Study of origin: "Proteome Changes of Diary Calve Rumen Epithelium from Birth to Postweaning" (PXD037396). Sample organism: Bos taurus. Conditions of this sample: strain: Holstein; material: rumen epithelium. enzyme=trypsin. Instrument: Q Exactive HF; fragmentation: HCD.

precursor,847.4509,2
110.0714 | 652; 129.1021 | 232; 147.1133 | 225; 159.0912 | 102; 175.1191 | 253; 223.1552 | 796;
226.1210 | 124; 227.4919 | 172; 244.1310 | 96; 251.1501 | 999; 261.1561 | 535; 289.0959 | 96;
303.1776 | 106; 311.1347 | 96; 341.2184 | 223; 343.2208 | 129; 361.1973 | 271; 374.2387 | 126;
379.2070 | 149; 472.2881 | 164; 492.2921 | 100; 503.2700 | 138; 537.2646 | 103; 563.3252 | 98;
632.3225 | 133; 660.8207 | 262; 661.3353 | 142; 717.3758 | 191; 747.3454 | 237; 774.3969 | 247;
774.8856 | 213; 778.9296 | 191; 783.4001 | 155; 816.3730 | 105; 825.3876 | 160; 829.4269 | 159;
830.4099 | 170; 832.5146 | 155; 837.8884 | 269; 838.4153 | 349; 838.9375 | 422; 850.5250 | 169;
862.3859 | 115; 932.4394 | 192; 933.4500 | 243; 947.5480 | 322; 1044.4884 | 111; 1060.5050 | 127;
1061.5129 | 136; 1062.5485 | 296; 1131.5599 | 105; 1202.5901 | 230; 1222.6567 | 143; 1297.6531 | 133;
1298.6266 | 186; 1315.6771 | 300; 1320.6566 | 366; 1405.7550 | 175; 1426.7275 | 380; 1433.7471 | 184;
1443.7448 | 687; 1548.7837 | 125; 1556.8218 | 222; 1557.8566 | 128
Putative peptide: HLELAIRNDEELNK
Conf.: almost certain
Formula: C72H120N22O25; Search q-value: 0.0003; Protein match: Histone H2A (LOC524236, F1MLQ1); Neutral mass: 1692.887 Da
Peak annotations: imm. H at 110.07 | y1-H2O at 129.10 | y1 at 147.11 | a2 at 223.16 | y2-NH3 at 244.13 | b2 at 251.15 | y2 at 261.16 | y3 at 374.24 | y5 at 632.32 | b11++ at 660.82 | b12++ at 717.38 | y6 at 747.35 | b13++ at 774.40 | y13++ at 778.93 | precursor-NH3++ at 838.94 | b8 at 947.55 | b9 at 1062.55 | y11-NH3 at 1297.65 | b11 at 1320.66 | y12-NH3 at 1426.73 | b12 at 1433.75 | y12 at 1443.74 | y13 at 1556.82